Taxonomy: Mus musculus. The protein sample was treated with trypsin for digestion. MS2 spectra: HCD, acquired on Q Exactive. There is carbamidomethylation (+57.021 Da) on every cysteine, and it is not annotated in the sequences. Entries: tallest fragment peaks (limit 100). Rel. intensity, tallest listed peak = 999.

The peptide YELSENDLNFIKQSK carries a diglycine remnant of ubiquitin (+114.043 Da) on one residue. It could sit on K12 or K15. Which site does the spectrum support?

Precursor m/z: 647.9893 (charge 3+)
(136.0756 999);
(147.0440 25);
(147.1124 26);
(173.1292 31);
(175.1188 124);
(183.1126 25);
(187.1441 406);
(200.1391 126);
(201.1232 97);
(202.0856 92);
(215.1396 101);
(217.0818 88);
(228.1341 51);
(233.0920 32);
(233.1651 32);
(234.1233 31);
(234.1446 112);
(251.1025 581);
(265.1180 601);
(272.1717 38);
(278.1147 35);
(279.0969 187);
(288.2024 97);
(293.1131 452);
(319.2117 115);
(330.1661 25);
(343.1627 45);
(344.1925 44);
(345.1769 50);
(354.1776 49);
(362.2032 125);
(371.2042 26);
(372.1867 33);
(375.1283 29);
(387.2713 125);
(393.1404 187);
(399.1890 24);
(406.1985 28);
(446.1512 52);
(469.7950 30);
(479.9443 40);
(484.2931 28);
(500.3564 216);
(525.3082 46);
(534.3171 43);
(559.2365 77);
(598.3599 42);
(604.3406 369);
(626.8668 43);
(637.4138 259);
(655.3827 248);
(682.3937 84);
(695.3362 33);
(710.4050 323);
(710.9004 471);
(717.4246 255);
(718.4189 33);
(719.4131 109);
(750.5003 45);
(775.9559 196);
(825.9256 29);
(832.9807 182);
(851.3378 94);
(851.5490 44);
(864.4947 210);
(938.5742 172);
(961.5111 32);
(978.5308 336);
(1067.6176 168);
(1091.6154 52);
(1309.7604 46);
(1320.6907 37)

It sits on K12: YELSENDLNFIK[GG]QSK. The evidence from y1 at 147.1124, y2 at 234.1446 and y3 at 362.2032 fits K12 and not K15.

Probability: 0.99
Assigned peaks: 136.0756 [Imm-Y], 147.1124 [y1], 234.1446 [y2], 265.1180 [a2], 293.1131 [b2], 330.1661 [internal-ELS], 343.1627 [internal-NDL], 344.1925 [y3-18], 345.1769 [y3-17], 362.2032 [y3], 406.1985 [b3], 446.1512 [internal-SEND], 604.3406 [y4], 717.4246 [y5], 851.3378 [b7], 864.4947 [y6], 961.5111 [y7-17], 978.5308 [y7], 1091.6154 [y8], 1320.6907 [y10]